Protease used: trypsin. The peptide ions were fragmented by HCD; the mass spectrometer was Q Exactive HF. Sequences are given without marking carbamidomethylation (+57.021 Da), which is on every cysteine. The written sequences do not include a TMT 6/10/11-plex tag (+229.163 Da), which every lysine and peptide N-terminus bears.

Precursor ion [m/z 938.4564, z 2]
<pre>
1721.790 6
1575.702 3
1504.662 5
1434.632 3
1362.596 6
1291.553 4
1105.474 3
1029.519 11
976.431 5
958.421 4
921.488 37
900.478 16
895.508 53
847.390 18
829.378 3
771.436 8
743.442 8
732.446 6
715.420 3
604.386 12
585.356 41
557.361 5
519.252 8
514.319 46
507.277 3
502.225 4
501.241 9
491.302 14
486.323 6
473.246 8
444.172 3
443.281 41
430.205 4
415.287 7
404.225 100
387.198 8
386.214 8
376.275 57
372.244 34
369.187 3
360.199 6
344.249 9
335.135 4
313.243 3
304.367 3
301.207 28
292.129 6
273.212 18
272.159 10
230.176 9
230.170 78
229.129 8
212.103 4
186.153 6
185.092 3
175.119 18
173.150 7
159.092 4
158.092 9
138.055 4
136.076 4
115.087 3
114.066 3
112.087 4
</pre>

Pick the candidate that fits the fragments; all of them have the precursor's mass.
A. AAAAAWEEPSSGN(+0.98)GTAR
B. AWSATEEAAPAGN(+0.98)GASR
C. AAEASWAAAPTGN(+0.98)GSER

A fits best.

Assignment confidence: 99%
Peak identities:
y4	404.225
whole tag	230.170
b4	514.319
b5	585.356
b3	443.281
b2	372.244
b1	301.207
y9	847.390
y1	175.119
a1	273.212
b7	900.478
b8	1029.519
a2	344.249
y5-H2O	501.241
y1-NH3	158.092
y4-H2O	386.214
b6	771.436
a6	743.442
y4-NH3	387.198
y2-NH3	229.129
y5	519.252
a3	415.287
a4	486.323
y13	1362.596
y10	976.431
y15	1504.662
a5	557.361
y12	1291.553
y5-NH3	502.225
y10-H2O	958.421
imm. R-NH3	112.087
imm. W	159.092
y11	1105.474
int PSSGN(+0.98)	444.172
y16	1575.702
int PS	185.092
y9-H2O	829.378